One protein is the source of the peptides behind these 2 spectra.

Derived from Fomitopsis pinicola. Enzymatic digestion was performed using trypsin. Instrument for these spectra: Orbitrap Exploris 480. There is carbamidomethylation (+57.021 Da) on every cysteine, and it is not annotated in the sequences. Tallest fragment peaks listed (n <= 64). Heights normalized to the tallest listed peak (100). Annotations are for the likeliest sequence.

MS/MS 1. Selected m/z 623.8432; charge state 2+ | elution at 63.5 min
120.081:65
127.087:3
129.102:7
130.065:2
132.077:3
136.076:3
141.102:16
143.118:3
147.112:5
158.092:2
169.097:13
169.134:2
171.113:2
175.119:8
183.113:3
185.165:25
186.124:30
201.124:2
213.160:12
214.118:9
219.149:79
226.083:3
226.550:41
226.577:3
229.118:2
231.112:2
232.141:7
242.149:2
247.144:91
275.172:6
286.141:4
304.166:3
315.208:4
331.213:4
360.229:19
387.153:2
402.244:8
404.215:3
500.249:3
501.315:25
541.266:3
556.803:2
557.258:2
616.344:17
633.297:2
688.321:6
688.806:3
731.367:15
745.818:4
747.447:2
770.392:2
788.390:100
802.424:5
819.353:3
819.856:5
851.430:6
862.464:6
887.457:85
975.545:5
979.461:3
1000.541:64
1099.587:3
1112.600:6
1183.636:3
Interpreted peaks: {"y8+": 788.390, "b2+": 247.144, "y9+": 887.457, "a2+": 219.149, "immonium F": 120.081, "y10+": 1000.541, "y5+": 501.315, "internal VI-CO": 185.165, "b3+": 360.229, "y6+": 616.344, "y7+": 731.367, "internal VI": 213.160, "y1+": 175.119, "y4+": 402.244, "y2+": 232.141, "internal DVA": 286.141, "y3+": 331.213, "internal VA-CO": 143.118, "y1-NH3+": 158.092, "internal VGDD": 387.153, "internal VA": 171.113}
Assignment: FVIVGDDVAVGR - 99%

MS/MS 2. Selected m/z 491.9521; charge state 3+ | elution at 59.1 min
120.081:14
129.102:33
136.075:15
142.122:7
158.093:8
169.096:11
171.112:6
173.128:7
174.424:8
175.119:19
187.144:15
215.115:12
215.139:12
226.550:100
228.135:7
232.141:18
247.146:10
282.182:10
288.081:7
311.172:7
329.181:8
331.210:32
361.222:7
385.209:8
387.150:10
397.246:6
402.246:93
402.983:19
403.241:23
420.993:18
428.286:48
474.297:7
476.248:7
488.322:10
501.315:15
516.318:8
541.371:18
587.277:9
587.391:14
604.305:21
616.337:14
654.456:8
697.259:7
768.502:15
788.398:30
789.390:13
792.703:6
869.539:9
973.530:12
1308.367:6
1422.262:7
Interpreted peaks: {"y4+": 402.246, "y3+": 331.210, "y8+": 788.398, "y1+": 175.119, "y2+": 232.141, "y5+": 501.315, "b5+": 587.391, "y6+": 616.337, "immonium F": 120.081, "b9+": 973.530, "y2-NH3+": 215.115, "internal VGDD": 387.150, "internal KFVI": 488.322, "internal IVGD": 385.209, "y1-NH3+": 158.093, "internal AVG": 228.135, "internal GDD": 288.081}
Assignment: VKFVIVGDDVAVGR - 98%
Probably mixed in: LTNILPAIK, 2+, precursor 491.82. Ions: b2+ 215.139, b3+ 329.181, y4+ 428.286, y5+ 541.371, y6+ 654.456, y7+ 768.502

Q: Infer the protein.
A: Dihydroxyacetone kinase (FOMPIDRAFT_1023465, S8FHL0, Fomitopsis schrenkii).

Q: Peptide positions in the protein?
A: VKFVIVGDDVAVGR (134-147), FVIVGDDVAVGR (136-147).

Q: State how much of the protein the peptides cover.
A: They cover 14 of 596 residues (2%).